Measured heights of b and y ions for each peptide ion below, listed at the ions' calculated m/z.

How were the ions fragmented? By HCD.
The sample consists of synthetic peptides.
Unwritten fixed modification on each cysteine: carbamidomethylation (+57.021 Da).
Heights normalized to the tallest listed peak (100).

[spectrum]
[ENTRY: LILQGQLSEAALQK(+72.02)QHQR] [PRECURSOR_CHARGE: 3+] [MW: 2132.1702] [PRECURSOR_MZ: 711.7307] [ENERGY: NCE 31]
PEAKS
175.119(74%) "y(1)"
227.175(100%) "b(2)"
303.178(20%) "y(2)"
340.259(12%) "b(3)"
440.236(37%) "y(3)"
505.281(16%) "y(7)++"
525.340(3%) "b(5)"
576.318(14%) "y(9)++"
653.398(12%) "b(6)"
684.355(30%) "y(11)++"
740.897(15%) "y(12)++"
768.411(17%) "y(5)"
804.926(3%) "y(13)++"
833.437(34%) "y(14)++"
896.470(18%) "y(6)"
897.466(14%) "y(15)++"
954.008(19%) "y(16)++"
982.557(5%) "b(9)"
1009.554(13%) "y(7)"
1010.550(19%) "y(17)++"
1080.591(18%) "y(8)"
1124.631(5%) "b(11)"
1151.628(14%) "y(9)"
1280.671(7%) "y(10)"
1367.703(4%) "y(11)"

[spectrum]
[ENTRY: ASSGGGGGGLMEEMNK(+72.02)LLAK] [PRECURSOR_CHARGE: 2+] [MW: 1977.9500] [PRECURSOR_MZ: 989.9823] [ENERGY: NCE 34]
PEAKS
147.113(44%) "y(1)"
159.076(11%) "b(2)"
218.150(79%) "y(2)"
331.234(72%) "y(3)"
444.318(54%) "y(4)"
531.216(4%) "b(8)"
588.237(10%) "b(9)"
644.434(26%) "y(5)"
701.321(14%) "b(10)"
758.477(36%) "y(6)"
889.518(47%) "y(7)"
961.404(6%) "b(12)"
1018.560(59%) "y(8)"
1147.603(80%) "y(9)"
1278.643(100%) "y(10)"
1335.530(6%) "b(15)"
1391.727(20%) "y(11)"
1448.749(21%) "y(12)"
1505.770(16%) "y(13)"
1562.792(18%) "y(14)"
1619.813(13%) "y(15)"
1676.835(9%) "y(16)"

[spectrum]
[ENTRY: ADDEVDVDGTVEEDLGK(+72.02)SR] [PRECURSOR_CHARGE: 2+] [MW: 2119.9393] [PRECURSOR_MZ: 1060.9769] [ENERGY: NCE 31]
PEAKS
175.119(34%) "y(1)"
187.071(3%) "b(2)"
262.151(48%) "y(2)"
462.267(33%) "y(3)"
519.289(87%) "y(4)"
603.304(4%) "y(10)++"
747.400(35%) "y(6)"
796.376(2%) "y(14)++"
859.332(1%) "b(8)"
876.442(45%) "y(7)"
930.405(3%) "b(17)++"
1005.485(69%) "y(8)"
1025.458(3%) "y(18)++"
1104.553(74%) "y(9)"
1116.469(3%) "b(11)"
1205.601(6%) "y(10)"
1262.622(48%) "y(11)"
1377.649(100%) "y(12)"
1476.718(21%) "y(13)"
1591.745(49%) "y(14)"

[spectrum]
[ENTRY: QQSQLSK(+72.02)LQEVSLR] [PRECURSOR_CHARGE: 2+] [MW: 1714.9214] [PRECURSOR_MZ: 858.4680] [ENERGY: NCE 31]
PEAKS
175.119(40%) "y(1)"
257.124(43%) "b(2)"
288.203(18%) "y(2)"
344.156(29%) "b(3)"
375.235(72%) "y(3)"
472.215(10%) "b(4)"
474.303(40%) "y(4)"
522.806(1%) "y(8)++"
557.299(7%) "b(9)++"
566.322(5%) "y(9)++"
603.346(21%) "y(5)"
622.864(1%) "y(10)++"
671.354(5%) "b(11)++"
672.331(5%) "b(6)"
686.893(1%) "y(11)++"
730.409(1%) "y(12)++"
731.405(55%) "y(6)"
794.439(1%) "y(13)++"
844.489(66%) "y(7)"
872.447(4%) "b(7)"
985.531(2%) "b(8)"
1044.605(40%) "y(8)"
1113.590(1%) "b(9)"
1131.637(100%) "y(9)"
1242.632(1%) "b(10)"
1244.721(46%) "y(10)"
1341.701(2%) "b(11)"
1372.779(8%) "y(11)"
1459.812(53%) "y(12)"
1587.870(1%) "y(13)"